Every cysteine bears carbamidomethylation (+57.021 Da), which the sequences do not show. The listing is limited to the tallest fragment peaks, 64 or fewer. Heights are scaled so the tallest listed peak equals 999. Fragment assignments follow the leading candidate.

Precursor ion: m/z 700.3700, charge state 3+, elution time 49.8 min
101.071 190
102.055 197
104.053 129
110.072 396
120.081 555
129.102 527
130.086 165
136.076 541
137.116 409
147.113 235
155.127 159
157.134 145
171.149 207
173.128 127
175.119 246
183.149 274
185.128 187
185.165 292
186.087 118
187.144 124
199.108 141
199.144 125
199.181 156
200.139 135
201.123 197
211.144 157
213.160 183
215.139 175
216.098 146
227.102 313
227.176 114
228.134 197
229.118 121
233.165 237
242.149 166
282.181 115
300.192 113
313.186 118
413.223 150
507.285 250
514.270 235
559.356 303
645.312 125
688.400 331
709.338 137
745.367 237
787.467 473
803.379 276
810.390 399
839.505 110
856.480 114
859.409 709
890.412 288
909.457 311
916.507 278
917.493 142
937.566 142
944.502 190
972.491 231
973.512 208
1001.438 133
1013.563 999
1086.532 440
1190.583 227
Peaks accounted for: y1+ +R (175.119), y5+ (559.356), y6+ +E (688.400), y7+ +V (787.467), y8+ +E (916.507), y9+ +P (1013.563), y9++ (507.285), b2+ +AI (185.128), b7+ (745.367), b8+ +N (859.409), b9+ +L (972.491), b10+ +N (1086.532), a2+ (157.134), a9+ (944.502), imm. E (102.055), imm. M (104.053)
Suggested sequence: AIRESGMNLNPEVEGTLIR, probability 99%
Theoretical neutral mass: 2098.0841 Da
Explained intensity: 34%
Bond coverage: 10 of 18
Order taken from the database: A1-I2, R3-M7, G15-I18

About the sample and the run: Origin (species): Homo sapiens. The sample: strain: HEK293; material: cells; extract: total proteome; method: SILAC labelling; fraction: 03. Cleaved with trypsin. Fragmentation | HCD.